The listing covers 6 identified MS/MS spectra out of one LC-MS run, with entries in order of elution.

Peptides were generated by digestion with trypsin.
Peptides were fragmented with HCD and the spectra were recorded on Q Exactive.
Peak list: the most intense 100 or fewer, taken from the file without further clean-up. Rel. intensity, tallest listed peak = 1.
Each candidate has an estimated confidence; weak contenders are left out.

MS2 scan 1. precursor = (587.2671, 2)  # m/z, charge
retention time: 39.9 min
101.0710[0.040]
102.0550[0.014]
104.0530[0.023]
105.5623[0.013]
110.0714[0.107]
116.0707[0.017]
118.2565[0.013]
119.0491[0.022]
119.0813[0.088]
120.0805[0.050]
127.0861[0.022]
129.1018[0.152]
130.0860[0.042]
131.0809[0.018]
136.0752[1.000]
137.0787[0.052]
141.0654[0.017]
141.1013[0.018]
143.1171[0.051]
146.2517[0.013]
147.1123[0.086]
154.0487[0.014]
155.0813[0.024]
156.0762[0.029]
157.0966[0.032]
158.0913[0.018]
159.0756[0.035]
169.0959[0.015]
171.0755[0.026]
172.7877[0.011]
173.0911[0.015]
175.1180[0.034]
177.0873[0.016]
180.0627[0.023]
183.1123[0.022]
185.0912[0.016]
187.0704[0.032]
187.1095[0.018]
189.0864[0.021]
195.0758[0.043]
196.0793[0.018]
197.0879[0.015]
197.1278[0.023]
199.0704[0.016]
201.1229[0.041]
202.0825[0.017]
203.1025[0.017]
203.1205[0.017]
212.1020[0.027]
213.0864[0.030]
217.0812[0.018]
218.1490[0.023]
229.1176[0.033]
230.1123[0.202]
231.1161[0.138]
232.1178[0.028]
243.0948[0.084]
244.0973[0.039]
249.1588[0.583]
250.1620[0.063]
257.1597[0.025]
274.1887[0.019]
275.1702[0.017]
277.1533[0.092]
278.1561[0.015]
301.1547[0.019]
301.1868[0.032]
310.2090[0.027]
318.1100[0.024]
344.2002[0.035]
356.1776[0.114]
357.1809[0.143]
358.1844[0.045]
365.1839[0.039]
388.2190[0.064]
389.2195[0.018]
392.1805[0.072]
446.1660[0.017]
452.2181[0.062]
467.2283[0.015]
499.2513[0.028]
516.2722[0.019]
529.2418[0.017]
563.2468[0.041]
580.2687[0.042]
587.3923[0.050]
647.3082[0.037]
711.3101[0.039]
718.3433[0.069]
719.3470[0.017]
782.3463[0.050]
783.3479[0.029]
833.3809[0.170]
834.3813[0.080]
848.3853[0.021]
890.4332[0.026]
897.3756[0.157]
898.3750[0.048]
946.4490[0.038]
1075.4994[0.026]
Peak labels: 147.11 [y_1 +K], 218.15 [y_2 +A], 365.18 [y_3 +M[Oxidation]], 452.22 [y_4 +S], 580.27 [y_5 +Q], 711.31 [y_6 +M], 782.35 [y_7 +A], 897.38 [y_8 +D], 277.15 [b_2 +YL], 392.18 [b_3 +D], 129.10 [y_1-H2O], 130.09 [y_1-NH3], 201.12 [y_2-NH3], 301.19 [y_3-CH4SO], 388.22 [y_4-CH4SO], 516.27 [y_5-CH4SO], 563.25 [y_5-NH3], 833.38 [y_8-CH4SO], 249.16 [a_2], 159.08 [internal DA-CO], 187.07 [internal DA], 229.12 [internal LD], 318.11 [internal DAM], 446.17 [internal DAMQ], 101.07 [imm Q], 104.05 [imm M], 136.08 [imm Y], 137.08 [imm Y M+1], 250.16 [a_2 M+1], 278.16 [b_2 M+1], 389.22 [y_4-CH4SO M+1], 783.35 [y_7 M+1], 834.38 [y_8-CH4SO M+1], 898.38 [y_8 M+1]
Suggested sequence: YLDAMQSM[Oxidation]AK
Match confidence: 0.99
Theoretical neutral mass: 1172.5206 Da
Explained intensity: 59%
Protein match: Band 7 domain-containing protein (DASC09_043820, A0AAV5QRH2)
Position in protein: 267-276

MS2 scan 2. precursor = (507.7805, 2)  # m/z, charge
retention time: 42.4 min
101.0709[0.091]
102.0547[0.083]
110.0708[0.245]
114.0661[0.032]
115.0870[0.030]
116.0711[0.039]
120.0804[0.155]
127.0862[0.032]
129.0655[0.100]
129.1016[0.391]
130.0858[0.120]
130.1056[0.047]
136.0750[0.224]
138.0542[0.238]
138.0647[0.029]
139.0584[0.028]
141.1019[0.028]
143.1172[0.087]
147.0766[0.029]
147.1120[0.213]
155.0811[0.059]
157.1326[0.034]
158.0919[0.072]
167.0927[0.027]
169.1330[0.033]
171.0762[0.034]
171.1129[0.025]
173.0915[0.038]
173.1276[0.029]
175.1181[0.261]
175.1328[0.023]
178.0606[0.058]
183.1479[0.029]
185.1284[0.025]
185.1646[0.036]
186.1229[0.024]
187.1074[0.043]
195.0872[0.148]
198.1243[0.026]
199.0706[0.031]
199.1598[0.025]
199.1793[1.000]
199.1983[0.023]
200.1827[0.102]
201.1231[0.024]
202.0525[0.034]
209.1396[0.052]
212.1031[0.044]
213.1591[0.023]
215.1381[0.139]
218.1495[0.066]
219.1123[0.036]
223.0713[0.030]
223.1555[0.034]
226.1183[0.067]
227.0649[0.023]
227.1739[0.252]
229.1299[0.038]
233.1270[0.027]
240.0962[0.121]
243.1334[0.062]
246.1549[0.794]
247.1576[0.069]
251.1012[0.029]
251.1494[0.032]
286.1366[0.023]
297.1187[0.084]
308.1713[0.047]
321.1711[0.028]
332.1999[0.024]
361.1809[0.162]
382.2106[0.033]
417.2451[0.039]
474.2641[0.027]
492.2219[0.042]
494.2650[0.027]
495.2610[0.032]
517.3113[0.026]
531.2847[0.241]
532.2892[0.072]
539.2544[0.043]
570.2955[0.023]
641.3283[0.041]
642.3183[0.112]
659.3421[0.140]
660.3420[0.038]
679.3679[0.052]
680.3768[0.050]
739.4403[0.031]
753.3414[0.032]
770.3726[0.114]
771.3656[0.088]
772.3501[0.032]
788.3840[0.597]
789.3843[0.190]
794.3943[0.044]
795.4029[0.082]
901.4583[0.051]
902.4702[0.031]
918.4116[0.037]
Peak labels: 175.12 [y_1 +R], 246.15 [y_2 +A], 361.18 [y_3 +D], 474.26 [y_4 +L], 531.28 [y_5 +G], 659.34 [y_6 +Q], 788.38 [y_7 +E], 227.17 [b_2 +LI], 158.09 [y_1-NH3], 229.13 [y_2-NH3], 641.33 [y_6-H2O], 642.32 [y_6-NH3], 321.17 [y_6-H2O^2+], 770.37 [y_7-H2O], 771.37 [y_7-NH3], 199.18 [a_2], 143.12 [internal GL-CO], 171.11 [internal GL], 215.14 [internal IE-CO], 243.13 [internal IE], 286.14 [internal GLD], 101.07 [imm Q], 102.05 [imm E], 200.18 [a_2 M+1], 247.16 [y_2 M+1], 532.29 [y_5 M+1], 660.34 [y_6 M+1], 789.38 [y_7 M+1]
Suggested sequence: LIEQGLDAR
Match confidence: 0.99
Theoretical neutral mass: 1013.5506 Da
Explained intensity: 54%

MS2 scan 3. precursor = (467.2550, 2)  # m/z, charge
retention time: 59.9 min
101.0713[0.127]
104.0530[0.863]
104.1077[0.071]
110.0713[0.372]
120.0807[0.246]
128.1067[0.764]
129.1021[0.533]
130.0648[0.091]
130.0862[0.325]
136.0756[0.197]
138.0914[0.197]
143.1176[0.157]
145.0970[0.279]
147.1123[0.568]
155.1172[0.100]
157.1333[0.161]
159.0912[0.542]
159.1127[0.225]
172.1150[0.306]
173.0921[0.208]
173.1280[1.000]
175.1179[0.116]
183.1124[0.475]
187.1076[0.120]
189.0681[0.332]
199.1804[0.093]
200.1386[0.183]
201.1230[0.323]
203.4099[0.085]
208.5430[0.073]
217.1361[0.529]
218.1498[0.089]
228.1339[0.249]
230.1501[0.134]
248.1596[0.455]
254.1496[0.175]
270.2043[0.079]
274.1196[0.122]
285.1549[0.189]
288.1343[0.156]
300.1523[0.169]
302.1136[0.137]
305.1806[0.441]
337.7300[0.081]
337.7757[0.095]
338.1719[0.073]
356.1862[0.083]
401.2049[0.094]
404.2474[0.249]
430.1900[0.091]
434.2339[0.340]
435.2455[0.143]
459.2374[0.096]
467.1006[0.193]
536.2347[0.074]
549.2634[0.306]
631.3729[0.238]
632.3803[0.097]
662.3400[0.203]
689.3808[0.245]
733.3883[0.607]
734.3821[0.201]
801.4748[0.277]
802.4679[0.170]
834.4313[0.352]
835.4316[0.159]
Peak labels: 147.11 [y_1 +K], 248.16 [y_2 +T], 434.23 [y_3 +W], 549.26 [y_4 +D], 662.34 [y_5 +I], 733.39 [y_6 +A], 834.43 [y_7 +T], 201.12 [b_2 +VT], 129.10 [y_1-H2O], 130.09 [y_1-NH3], 230.15 [y_2-H2O], 183.11 [b_2-H2O], 254.15 [b_3-H2O], 173.13 [a_2], 300.15 [internal AID], 159.09 [imm W], 835.43 [y_7 M+1]
Suggested sequence: VTAIDWTK
Match confidence: 0.99
Theoretical neutral mass: 932.4967 Da
Explained intensity: 40%

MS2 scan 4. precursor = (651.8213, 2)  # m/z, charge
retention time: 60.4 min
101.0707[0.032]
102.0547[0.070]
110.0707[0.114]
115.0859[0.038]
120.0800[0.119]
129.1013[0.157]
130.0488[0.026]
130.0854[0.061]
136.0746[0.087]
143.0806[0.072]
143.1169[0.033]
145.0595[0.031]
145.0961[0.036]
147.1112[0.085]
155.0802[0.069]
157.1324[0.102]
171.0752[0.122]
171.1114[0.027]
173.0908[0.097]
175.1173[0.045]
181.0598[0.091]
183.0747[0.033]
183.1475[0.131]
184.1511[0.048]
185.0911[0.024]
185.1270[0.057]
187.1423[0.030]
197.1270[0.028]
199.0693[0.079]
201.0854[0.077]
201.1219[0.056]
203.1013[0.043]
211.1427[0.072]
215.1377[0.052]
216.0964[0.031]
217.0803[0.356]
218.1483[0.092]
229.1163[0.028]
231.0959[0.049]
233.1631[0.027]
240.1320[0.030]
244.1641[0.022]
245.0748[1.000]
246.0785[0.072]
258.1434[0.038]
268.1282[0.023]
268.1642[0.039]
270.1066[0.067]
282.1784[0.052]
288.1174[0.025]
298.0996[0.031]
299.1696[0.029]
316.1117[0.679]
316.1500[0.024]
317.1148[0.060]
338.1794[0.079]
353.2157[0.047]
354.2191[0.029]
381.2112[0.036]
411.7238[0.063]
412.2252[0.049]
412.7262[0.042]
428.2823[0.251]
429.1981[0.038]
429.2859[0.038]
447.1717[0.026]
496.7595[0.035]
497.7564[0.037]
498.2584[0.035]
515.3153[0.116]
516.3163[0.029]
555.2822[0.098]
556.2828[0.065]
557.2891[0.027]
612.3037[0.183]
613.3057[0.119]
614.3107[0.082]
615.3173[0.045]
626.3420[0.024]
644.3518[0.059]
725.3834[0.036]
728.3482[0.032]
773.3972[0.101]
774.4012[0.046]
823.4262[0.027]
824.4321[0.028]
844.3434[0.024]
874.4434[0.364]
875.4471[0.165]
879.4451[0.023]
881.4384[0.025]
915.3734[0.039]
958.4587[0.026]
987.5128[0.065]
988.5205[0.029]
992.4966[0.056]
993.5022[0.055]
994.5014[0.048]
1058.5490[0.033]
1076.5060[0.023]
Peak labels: 147.11 [y_1 +K], 218.15 [y_2 +A], 428.28 [y_4 +PL], 515.32 [y_5 +S], 644.35 [y_6 +E], 773.40 [y_7 +E], 874.44 [y_8 +T], 245.07 [b_2 +DE], 316.11 [b_3 +A], 429.20 [b_4 +I], 129.10 [y_1-H2O], 130.09 [y_1-NH3], 201.12 [y_2-NH3], 626.34 [y_6-H2O], 298.10 [b_3-H2O], 217.08 [a_2], 288.12 [a_3], 157.13 [internal AI-CO], 173.09 [internal EA-CO], 183.07 [internal EA-H2O], 183.15 [internal PL-CO], 185.09 [internal SP], 185.13 [internal AI], 187.14 [internal IT-CO], 197.13 [internal IT-H2O], 201.09 [internal EA], 203.10 [internal TE-CO], 211.14 [internal PL], 215.14 [internal IT], 231.10 [internal TE], 282.18 [internal PLA], 447.17 [internal TEES], 102.05 [imm E], 246.08 [b_2 M+1], 317.11 [b_3 M+1], 429.29 [y_4 M+1], 516.32 [y_5 M+1], 774.40 [y_7 M+1], 875.45 [y_8 M+1]
Suggested sequence: DEAITEESPLAK
Match confidence: 0.99
Theoretical neutral mass: 1301.6351 Da
Explained intensity: 61%

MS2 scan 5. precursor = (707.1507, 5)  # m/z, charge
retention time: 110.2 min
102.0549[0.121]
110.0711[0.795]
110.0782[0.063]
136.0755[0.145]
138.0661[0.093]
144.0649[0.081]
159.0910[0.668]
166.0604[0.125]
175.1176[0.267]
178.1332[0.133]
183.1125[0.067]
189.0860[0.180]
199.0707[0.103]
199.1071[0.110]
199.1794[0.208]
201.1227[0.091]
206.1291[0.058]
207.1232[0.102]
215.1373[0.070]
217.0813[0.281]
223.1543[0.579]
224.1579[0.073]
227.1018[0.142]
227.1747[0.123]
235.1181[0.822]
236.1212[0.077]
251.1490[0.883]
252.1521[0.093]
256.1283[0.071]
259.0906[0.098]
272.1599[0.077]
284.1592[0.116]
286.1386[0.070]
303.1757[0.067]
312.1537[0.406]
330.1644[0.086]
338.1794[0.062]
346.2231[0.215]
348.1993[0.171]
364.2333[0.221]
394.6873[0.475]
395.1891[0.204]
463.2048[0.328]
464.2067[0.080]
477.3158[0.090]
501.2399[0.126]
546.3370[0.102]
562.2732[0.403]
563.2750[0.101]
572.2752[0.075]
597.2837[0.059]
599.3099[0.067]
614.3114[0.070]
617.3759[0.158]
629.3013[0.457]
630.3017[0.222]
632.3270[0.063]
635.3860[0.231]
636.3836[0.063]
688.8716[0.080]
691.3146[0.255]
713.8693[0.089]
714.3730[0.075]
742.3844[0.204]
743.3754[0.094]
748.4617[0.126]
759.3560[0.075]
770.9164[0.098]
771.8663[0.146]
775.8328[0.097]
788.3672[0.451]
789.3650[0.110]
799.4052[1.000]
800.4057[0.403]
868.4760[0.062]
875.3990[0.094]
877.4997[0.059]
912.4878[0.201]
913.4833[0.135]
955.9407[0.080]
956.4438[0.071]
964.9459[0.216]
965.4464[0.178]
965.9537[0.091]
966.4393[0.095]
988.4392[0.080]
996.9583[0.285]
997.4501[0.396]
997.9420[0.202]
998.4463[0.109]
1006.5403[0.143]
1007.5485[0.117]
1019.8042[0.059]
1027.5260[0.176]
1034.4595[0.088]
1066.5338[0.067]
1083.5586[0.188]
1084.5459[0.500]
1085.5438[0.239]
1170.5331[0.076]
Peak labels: 175.12 [y_1 +R], 303.18 [y_2 +Q], 463.20 [y_3 +C[Carbamidomethyl]], 562.27 [y_4 +V], 691.31 [y_5 +E], 788.37 [y_6 +P], 394.69 [y_6^2+], 875.40 [y_7 +S], 1170.53 [y_10 +HGT], 775.83 [y_13^2+ +HQD], 996.96 [y_17^2+], 251.15 [b_2 +HL], 364.23 [b_3 +I], 477.32 [b_4 +L], 635.39 [b_6 +SA], 748.46 [b_7 +I], 877.50 [b_8 +E], 1006.54 [b_9 +E], 713.87 [b_12^2+ +WPH], 868.48 [b_15^2+ +IPV], 964.95 [y_17-CH4SO^2+], 988.44 [y_17-NH3^2+], 346.22 [b_3-H2O], 546.34 [b_5-H2O], 617.38 [b_6-H2O], 223.15 [a_2], 183.11 [internal LS-H2O], 189.09 [internal TS], 199.11 [internal PE-CO], 199.18 [internal LI-CO], 201.12 [internal LS], 207.12 [internal PH-CO], 227.10 [internal PE], 227.17 [internal LI], 235.12 [internal PH], 259.09 [internal EE], 272.16 [internal LSA], 286.14 [internal TSP], 348.20 [internal PHI], 102.05 [imm E], 110.07 [imm H], 159.09 [imm W], 224.16 [a_2 M+1], 236.12 [internal PH M+1], 252.15 [b_2 M+1], 395.19 [y_6^2+ M+1], 464.21 [y_3 M+1], 563.28 [y_4 M+1], 636.38 [b_6 M+1], 714.37 [b_12^2+ M+1], 789.37 [y_6 M+1], 965.45 [y_17-CH4SO^2+ M+1], 965.95 [y_17-CH4SO^2+ M+2], 1007.55 [b_9 M+1]
Suggested sequence: HLILSAIEEWPHIPVVM[Oxidation]HQDHGTSPEVC[Carbamidomethyl]QR
Match confidence: 0.99
Theoretical neutral mass: 3530.7187 Da
Explained intensity: 59%

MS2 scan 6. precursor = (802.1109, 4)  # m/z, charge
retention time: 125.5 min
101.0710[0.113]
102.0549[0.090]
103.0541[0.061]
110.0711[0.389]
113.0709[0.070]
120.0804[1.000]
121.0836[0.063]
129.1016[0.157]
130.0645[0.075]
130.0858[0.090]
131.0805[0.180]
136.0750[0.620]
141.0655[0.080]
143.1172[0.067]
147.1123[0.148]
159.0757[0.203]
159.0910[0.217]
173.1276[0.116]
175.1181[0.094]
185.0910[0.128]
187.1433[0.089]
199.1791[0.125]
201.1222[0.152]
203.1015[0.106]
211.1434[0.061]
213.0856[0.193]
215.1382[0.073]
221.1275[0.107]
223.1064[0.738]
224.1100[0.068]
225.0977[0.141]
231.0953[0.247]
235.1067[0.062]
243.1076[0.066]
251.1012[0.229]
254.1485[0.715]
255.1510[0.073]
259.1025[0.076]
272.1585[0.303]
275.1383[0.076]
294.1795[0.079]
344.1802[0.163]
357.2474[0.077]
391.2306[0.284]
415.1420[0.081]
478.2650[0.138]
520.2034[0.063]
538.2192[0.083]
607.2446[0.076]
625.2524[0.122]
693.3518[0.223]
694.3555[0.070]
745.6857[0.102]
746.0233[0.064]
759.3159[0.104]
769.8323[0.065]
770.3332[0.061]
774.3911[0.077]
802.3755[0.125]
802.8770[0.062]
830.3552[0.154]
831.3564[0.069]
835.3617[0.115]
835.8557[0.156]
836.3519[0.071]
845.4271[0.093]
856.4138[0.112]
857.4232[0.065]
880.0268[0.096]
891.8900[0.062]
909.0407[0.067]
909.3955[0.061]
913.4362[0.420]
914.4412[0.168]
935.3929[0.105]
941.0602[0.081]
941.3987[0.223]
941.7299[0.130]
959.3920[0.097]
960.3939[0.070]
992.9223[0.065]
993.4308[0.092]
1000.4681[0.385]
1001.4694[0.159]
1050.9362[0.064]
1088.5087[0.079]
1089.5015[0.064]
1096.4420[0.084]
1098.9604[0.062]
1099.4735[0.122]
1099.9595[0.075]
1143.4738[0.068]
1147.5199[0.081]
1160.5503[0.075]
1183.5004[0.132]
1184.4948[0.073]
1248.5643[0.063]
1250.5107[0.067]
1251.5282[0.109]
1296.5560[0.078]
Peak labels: 175.12 [y_1 +R], 759.32 [y_5], 830.36 [y_6 +A], 959.39 [y_7 +E], 1096.44 [y_8 +H], 1183.50 [y_9 +S], 1296.56 [y_10 +L], 769.83 [y_12^2+ +NQ], 835.36 [y_13^2+ +M], 891.89 [y_14^2+ +L], 992.92 [y_16^2+ +SD], 1098.96 [y_18^2+ +PD], 1250.51 [y_21^2+ +SES], 941.06 [y_24^3+ +PSH], 159.08 [b_2 +AS], 272.16 [b_3 +L], 941.40 [y_7-H2O], 141.07 [b_2-H2O], 254.15 [b_3-H2O], 1088.51 [b_11-H2O], 131.08 [a_2], 415.14 [internal PDSD], 538.22 [internal PSHSE], 625.25 [internal PSHSES], 101.07 [imm Q], 102.05 [imm E], 110.07 [imm H], 120.08 [imm F], 136.08 [imm Y], 121.08 [imm F M+1], 255.15 [b_3-H2O M+1], 770.33 [y_12^2+ M+1], 831.36 [y_6 M+1], 960.39 [y_7 M+1], 993.43 [y_16^2+ M+1], 1184.49 [y_9 M+1]
Suggested sequence: ASLLPSHSESPDSDLMNQLSHEAFNC[Carbamidomethyl]YR
Match confidence: 0.99
Theoretical neutral mass: 3204.4241 Da
Explained intensity: 43%